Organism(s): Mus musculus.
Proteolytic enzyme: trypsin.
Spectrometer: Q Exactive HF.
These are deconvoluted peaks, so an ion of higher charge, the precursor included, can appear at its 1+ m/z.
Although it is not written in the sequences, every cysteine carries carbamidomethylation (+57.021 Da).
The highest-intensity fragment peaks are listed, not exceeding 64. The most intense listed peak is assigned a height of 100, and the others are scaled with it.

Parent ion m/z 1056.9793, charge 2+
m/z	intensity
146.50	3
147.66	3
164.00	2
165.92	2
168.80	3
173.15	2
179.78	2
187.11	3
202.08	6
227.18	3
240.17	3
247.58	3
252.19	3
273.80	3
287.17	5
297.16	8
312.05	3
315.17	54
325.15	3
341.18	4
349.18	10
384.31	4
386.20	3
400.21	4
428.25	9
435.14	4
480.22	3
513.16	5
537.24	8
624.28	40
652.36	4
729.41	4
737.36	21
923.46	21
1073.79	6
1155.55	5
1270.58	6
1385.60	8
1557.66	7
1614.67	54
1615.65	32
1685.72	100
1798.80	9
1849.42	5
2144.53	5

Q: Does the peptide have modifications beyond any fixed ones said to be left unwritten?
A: The answer is no.

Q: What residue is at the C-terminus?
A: R, arginine.

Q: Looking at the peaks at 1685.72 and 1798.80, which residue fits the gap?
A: Subtraction gives 113.08, which matches the residue mass of leucine or isoleucine (L/I) (113.08).

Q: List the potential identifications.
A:
- NSLLAGGDDDTMSVISGMSSR, 99%

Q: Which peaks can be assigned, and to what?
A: 187.11: internal-SV | 202.08: b(2) | 227.18: internal-LL | 287.17: a(3) | 297.16: b(3)-H2O | 315.17: b(3) | 349.18: y(3) | 428.25: b(4) | 480.22: y(4) | 537.24: y(5) | 624.28: y(6) | 737.36: y(7) | 923.46: y(9) | 1155.55: y(11) | 1270.58: y(12) | 1385.60: y(13) | 1557.66: y(15) | 1614.67: y(16) | 1685.72: y(17) | 1798.80: y(18)

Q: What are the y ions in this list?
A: y3, y4, y5, y6, y7, y9, y11, y12, y13, y15, y16, y17 and y18.

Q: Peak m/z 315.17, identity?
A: m/z 315.17, ion b(3), the first 3 residues (NSL), charge 1+.

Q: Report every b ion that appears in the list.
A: b2, b3 and b4.